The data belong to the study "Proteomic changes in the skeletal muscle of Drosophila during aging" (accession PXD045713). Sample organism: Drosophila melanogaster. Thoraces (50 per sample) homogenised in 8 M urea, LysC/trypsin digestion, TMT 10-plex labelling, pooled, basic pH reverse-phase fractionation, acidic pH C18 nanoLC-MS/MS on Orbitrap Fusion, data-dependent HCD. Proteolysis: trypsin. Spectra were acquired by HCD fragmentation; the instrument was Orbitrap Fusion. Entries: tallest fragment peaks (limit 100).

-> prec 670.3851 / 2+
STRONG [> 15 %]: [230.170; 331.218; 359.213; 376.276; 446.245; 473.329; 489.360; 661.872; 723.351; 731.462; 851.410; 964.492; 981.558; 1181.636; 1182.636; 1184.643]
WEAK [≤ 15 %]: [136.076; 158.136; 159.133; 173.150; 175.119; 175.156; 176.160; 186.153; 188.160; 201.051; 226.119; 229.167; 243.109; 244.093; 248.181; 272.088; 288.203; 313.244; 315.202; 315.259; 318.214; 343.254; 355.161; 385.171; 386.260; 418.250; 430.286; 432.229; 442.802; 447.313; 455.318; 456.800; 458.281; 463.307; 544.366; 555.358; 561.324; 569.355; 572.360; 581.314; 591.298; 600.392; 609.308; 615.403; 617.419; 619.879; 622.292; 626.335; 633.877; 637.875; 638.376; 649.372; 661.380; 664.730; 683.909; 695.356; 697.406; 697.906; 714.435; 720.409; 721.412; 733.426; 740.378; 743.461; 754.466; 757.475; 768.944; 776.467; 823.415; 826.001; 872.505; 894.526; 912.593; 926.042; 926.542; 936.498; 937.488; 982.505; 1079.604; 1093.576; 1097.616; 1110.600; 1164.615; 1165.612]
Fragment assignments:
  376.276 y1
  489.360 y2
  617.419 y3
  731.462 y4
  894.526 y5
  981.558 y6
  359.213 b1
  446.245 b2
  609.308 b3
  723.351 b4
  851.410 b5
  964.492 b6
  600.392 y3-NH3
  714.435 y4-NH3
  591.298 b3-H2O
  331.218 a1
  418.250 a2
  581.314 a3
  695.356 a4
  823.415 a5
  936.498 a6
  661.380 precursor-H2O²⁺
  661.872 precursor-NH3²⁺
  136.076 immonium Y
  230.170 intact tag
Candidate sequences:
- (tmt)-ESYNQLK(tmt), secure
Modifications: a TMT 6/10/11-plex tag on the N-terminus and a TMT 6/10/11-plex tag on K7
Molecular formula: C54[13C]8H100N12[15N]2O18
Theoretical neutral mass: 1338.7549 Da
Error: +0.5 ppm
Matched intensity: 51%
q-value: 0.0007
Protein match: Globin (glob1, Q9U1K3)
Taxon: Drosophila melanogaster
Order not fixed by the main ion series: none
Probable co-eluting peptide: (tmt)-EVPK(tmt)PQEQAAPK(tmt), charge 3, m/z 670.41; its peaks: b2 458.281, y2 473.329, y3 544.366, y4 615.403, y5 743.461, y6 872.505, b4 912.593, y8 1097.616